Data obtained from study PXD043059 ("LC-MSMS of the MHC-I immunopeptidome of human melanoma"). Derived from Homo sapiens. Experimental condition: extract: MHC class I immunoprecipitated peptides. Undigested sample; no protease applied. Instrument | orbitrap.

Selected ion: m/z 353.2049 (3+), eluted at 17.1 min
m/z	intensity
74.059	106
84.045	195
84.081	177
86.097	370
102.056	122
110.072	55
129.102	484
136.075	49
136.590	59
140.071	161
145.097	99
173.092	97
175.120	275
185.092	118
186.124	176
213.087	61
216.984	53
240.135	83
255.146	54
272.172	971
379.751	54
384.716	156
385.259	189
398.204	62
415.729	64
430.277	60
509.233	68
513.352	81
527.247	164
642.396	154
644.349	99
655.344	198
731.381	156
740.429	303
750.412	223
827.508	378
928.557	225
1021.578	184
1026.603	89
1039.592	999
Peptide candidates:
  ETGKEKLPR | 99%
Modified residues: none | Molecular formula: C45H80N14O15 | Monoisotopic mass: 1056.5928 Da | Taxon: Homo sapiens | Neutral mass: 1056.593 Da
Ions assigned: 74.059 is imm(T) | 84.045 is imm(E-H2O) | 84.081 is imm(K-NH3) | 86.097 is imm(L/I) | 102.056 is a1 | 136.590 is y2++ | 175.120 is y1 | 186.124 is GK internal | 213.087 is b2-H2O | 255.146 is y2-NH3 | 272.172 is y2 | 384.716 is b7-H2O++ | 385.259 is y3 | 398.204 is b4-H2O | 513.352 is y4 | 527.247 is b5-H2O | 642.396 is y5 | 655.344 is b6-H2O | 827.508 is y7 | 928.557 is y8